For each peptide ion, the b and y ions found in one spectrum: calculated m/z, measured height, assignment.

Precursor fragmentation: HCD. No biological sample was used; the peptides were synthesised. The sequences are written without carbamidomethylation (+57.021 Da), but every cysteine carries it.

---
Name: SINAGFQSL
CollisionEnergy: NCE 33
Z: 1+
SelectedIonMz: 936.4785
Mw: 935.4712
peaks:
  132.102: 300  # y1
  201.123: 569  # b2
  219.134: 110  # y2
  315.166: 999  # b3
  347.193: 300  # y3
  386.203: 330  # b4
  443.225: 200  # b5
  494.261: 60  # y4
  590.293: 220  # b6
  718.352: 100  # b7

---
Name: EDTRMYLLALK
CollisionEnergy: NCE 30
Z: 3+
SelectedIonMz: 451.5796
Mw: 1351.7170
peaks:
  147.113: 530  # y1
  222.663: 62  # y4++
  260.197: 506  # y2
  279.205: 12  # y5++
  331.234: 641  # y3
  444.318: 999  # y4
  502.226: 12  # b4
  504.307: 74  # y8++
  554.831: 197  # y9++
  557.402: 518  # y5
  612.344: 148  # y10++
  633.266: 37  # b5
  720.465: 148  # y6
  796.329: 86  # b6
  909.413: 62  # b7

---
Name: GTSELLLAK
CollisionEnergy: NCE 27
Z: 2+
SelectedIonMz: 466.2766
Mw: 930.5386
peaks:
  147.113: 120  # y1
  159.076: 330  # b2
  218.150: 110  # y2
  331.234: 120  # y3
  437.766: 40  # y8++
  444.318: 180  # y4
  557.402: 350  # y5
  686.445: 240  # y6
  773.477: 999  # y7

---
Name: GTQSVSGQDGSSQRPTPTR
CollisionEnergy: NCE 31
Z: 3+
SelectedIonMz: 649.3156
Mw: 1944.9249
peaks:
  159.076: 30  # b2
  175.119: 30  # y1
  287.135: 20  # b3
  373.219: 10  # y3
  374.167: 40  # b4
  543.786: 250  # y10++
  571.320: 30  # y5
  601.300: 70  # y11++
  665.329: 40  # y12++
  693.840: 270  # y13++
  737.356: 999  # y14++
  786.890: 240  # y15++
  830.406: 430  # y16++
  886.414: 40  # b18++
  894.435: 60  # y17++

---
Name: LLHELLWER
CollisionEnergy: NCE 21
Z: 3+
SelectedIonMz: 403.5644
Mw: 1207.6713
peaks:
  175.119: 60  # y1
  227.175: 20  # b2
  245.624: 140  # y3++
  302.166: 60  # y4++
  303.684: 50  # b5++
  304.162: 260  # y2
  360.226: 30  # b6++
  364.234: 40  # b3
  453.266: 30  # b7++
  490.241: 999  # y3
  491.759: 100  # y7++
  493.277: 180  # b4
  548.301: 200  # y8++
  603.325: 130  # y4
  606.361: 529  # b5
  716.409: 20  # y5
  719.445: 150  # b6
  845.452: 30  # y6

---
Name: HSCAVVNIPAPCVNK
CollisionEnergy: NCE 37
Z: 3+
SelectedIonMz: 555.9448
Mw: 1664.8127
peaks:
  147.113: 60  # y1
  225.098: 120  # b2
  228.587: 20  # b4++
  261.156: 110  # y2
  278.121: 50  # b5++
  309.157: 90  # y5++
  360.224: 100  # y3
  385.129: 110  # b3
  393.202: 70  # y7++
  456.166: 370  # b4
  520.255: 110  # y4
  555.234: 719  # b5
  617.308: 999  # y5
  654.303: 350  # b6
  688.345: 170  # y6
  768.346: 589  # b7
  785.397: 649  # y7
  881.430: 20  # b8

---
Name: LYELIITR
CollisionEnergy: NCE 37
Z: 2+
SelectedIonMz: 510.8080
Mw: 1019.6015
peaks:
  175.119: 210  # y1
  276.167: 120  # y2
  277.155: 300  # b2
  389.251: 270  # y3
  406.197: 180  # b3
  502.335: 380  # y4
  519.281: 30  # b4
  615.419: 559  # y5
  744.461: 999  # y6
  907.525: 280  # y7

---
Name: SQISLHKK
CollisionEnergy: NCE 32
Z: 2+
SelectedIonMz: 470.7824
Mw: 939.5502
peaks:
  147.113: 290  # y1
  216.098: 999  # b2
  275.208: 160  # y2
  329.182: 70  # b3
  363.237: 40  # y6++
  412.267: 190  # y3
  416.214: 20  # b4
  427.266: 20  # y7++
  525.351: 90  # y4
  612.383: 539  # y5
  666.357: 40  # b6
  725.467: 719  # y6
  794.452: 40  # b7

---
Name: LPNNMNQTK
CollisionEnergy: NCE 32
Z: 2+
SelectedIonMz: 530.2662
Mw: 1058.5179
peaks:
  147.113: 50  # y1
  211.144: 40  # b2
  248.160: 50  # y2
  325.187: 10  # b3
  376.219: 20  # y3
  473.724: 999  # y8++
  490.262: 70  # y4
  621.302: 70  # y5
  684.313: 10  # b6
  735.345: 140  # y6
  812.372: 10  # b7
  849.388: 300  # y7
  946.441: 130  # y8

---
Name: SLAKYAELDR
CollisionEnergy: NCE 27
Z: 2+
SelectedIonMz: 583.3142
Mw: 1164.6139
peaks:
  175.119: 180  # y1
  201.123: 350  # b2
  272.160: 140  # b3
  290.146: 30  # y2
  400.255: 70  # b4
  403.230: 100  # y3
  447.738: 400  # y7++
  483.256: 669  # y8++
  532.273: 130  # y4
  539.798: 90  # y9++
  563.319: 160  # b5
  603.310: 519  # y5
  634.356: 50  # b6
  763.398: 30  # b7
  766.373: 999  # y6
  876.483: 20  # b8
  894.468: 220  # y7
  965.505: 290  # y8
  991.509: 70  # b9

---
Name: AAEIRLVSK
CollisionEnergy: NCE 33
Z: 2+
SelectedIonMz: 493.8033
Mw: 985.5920
peaks:
  143.081: 559  # b2
  147.113: 569  # y1
  234.145: 939  # y2
  271.158: 40  # b5++
  272.124: 200  # b3
  327.700: 50  # b6++
  333.213: 100  # y3
  358.245: 220  # y6++
  385.208: 20  # b4
  422.766: 330  # y7++
  446.297: 70  # y4
  458.285: 709  # y8++
  541.309: 270  # b5
  602.398: 300  # y5
  654.393: 480  # b6
  715.482: 579  # y6
  753.462: 969  # b7
  840.494: 529  # b8
  844.525: 999  # y7
  915.562: 300  # y8

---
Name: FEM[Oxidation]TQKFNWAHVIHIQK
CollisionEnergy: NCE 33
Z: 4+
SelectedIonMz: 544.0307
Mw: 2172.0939
peaks:
  147.113: 929  # y1
  263.161: 150  # y4++
  275.171: 649  # y2
  277.118: 959  # b2
  369.237: 40  # y6++
  388.255: 649  # y3
  424.154: 230  # b3
  437.767: 659  # y7++
  473.285: 320  # y8++
  479.552: 50  # b11+++
  507.621: 50  # y12+++
  525.314: 859  # y4
  550.307: 60  # y13+++
  566.325: 260  # y9++
  583.990: 240  # y14+++
  623.346: 380  # y10++
  633.002: 440  # y15+++
  638.398: 999  # y5
  650.295: 80  # b10++
  653.260: 60  # b5
  676.016: 360  # y16+++
  676.337: 440  # b16+++
  696.880: 599  # y11++
  718.824: 280  # b11++
  737.467: 799  # y6
  760.928: 500  # y12++
  768.359: 270  # b12++
  874.526: 919  # y7
  893.430: 70  # b14++
  945.563: 240  # y8
  1245.685: 60  # y10

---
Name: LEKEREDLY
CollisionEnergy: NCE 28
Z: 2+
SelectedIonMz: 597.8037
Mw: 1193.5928
peaks:
  182.081: 480  # y1
  243.134: 440  # b2
  295.165: 210  # y2
  393.211: 20  # b6++
  450.725: 779  # b7++
  476.740: 839  # y7++
  500.271: 50  # b4
  507.267: 859  # b8++
  541.262: 430  # y8++
  656.373: 60  # b5
  695.336: 150  # y5
  785.415: 60  # b6
  824.378: 470  # y6
  900.442: 589  # b7
  952.473: 999  # y7
  1013.526: 340  # b8
  1081.516: 250  # y8

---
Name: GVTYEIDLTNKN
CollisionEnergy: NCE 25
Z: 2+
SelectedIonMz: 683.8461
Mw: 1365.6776
peaks:
  133.061: 170  # y1
  157.097: 290  # b2
  258.145: 529  # b3
  261.156: 140  # y2
  375.199: 310  # y3
  421.208: 80  # b4
  473.746: 10  # y8++
  476.246: 370  # y4
  550.251: 260  # b5
  555.277: 180  # y9++
  589.330: 220  # y5
  605.801: 320  # y10++
  663.335: 170  # b6
  704.357: 709  # y6
  778.362: 100  # b7
  817.441: 869  # y7
  891.446: 100  # b8
  946.484: 999  # y8
  992.494: 70  # b9
  1106.536: 20  # b10
  1109.547: 599  # y9
  1210.595: 470  # y10
  1234.631: 30  # b11